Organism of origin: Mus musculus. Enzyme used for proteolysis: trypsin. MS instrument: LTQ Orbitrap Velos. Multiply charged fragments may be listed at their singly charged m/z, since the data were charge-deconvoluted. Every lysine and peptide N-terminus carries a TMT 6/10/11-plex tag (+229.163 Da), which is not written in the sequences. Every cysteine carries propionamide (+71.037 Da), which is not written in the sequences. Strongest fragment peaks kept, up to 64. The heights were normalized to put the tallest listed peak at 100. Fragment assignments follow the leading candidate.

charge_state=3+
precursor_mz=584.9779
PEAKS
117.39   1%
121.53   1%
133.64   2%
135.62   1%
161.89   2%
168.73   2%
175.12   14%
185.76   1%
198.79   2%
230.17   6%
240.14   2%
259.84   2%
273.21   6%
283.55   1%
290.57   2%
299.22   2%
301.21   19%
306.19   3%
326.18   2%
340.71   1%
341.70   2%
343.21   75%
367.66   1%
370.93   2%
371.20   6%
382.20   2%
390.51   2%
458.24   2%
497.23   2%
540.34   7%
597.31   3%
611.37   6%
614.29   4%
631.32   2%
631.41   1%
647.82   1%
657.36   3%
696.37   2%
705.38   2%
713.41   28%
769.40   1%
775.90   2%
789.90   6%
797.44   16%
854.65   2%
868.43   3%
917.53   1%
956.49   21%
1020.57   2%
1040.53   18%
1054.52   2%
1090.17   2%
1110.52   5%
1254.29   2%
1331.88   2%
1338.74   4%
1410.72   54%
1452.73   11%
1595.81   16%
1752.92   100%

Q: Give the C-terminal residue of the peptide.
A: R (arginine).

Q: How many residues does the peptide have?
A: Number of residues: 16.

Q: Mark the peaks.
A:
175.12,y1
230.17,cleaved tag
273.21,a1
301.21,b1
326.18,y3-NH3
343.21,y3
371.20,internal DVR
458.24,y4
540.34,b4
597.31,y5-NH3
611.37,b5
713.41,y6
789.90,b15 2+
797.44,b7
868.43,y8-NH3
956.49,y9
1040.53,b10
1410.72,b13
1452.73,y15
1752.92,parent

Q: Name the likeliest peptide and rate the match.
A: APAAAADAGDVRDPAR
Probability correct: 0.99

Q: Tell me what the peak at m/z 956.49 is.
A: The ion at m/z 956.49 is y9, corresponding to the last 9 residues (AGDVRDPAR), charge 1+.

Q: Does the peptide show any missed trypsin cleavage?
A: 1 found, after R12.

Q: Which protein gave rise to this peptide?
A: Uncharacterized protein C1orf198 homolog (Q8C3W1), residues 79 to 94.